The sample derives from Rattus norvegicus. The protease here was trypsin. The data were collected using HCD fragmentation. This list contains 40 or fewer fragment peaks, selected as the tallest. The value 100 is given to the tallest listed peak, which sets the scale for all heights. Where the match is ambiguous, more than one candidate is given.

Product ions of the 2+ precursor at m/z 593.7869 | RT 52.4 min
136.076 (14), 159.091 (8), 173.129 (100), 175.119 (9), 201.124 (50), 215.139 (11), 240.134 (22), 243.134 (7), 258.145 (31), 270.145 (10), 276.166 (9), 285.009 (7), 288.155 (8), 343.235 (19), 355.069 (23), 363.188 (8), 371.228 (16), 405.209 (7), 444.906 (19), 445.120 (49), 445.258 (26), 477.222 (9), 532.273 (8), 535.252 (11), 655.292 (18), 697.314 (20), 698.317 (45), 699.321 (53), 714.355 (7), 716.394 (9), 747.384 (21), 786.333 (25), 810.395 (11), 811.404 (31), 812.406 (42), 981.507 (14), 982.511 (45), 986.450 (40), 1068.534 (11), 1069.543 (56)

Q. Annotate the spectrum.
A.
imm. Y 136.08
a2 173.13
b2 201.12
y2-H2O 258.15
b3-H2O 270.15
b3 288.16
y3 363.19
y5 655.29
y6 786.33
y8 986.45

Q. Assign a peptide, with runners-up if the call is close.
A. SLSLMYESEK
Conf.: confident